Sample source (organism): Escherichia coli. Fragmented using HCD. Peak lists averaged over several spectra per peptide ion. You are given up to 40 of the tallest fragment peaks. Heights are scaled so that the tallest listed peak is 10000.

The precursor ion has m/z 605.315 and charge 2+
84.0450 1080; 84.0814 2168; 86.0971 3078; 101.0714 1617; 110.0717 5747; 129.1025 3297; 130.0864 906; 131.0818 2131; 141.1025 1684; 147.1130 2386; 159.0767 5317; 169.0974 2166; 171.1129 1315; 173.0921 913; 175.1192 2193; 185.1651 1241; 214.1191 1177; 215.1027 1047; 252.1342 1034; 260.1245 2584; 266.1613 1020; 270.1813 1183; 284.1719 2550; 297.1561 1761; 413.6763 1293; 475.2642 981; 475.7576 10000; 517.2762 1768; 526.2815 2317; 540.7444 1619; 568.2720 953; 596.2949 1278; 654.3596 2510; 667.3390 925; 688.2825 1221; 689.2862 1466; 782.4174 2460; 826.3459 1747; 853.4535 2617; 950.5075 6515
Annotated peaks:
147.1130	y1
284.1719	y2
654.3596	y6
782.4174	y7
853.4535	y8
950.5075	y9
475.7576	y9^2
526.2815	y10^2
159.0767	b2
260.1245	b3
129.1025	y1-H2O
130.0864	y1-NH3
266.1613	y2-H2O
517.2762	y10-H2O^2
131.0818	a2
141.1025	internal PA-CO
169.0974	internal PA
171.1129	internal AV
173.0921	internal AT
297.1561	internal PAQ
568.2720	internal PAQAQ(+0.98)A
84.0450	Imm-Q-NH3
84.0814	Imm-K-NH3
101.0714	Imm-Q
110.0717	Imm-H
Peptide call: SATPAQAQ(+0.98)AVHK (95%)
PTMs: deamidation on Q8
Elemental formula: C51H84N16O18
Monoisotopic mass: 1208.6150 Da
Matched intensity: 76%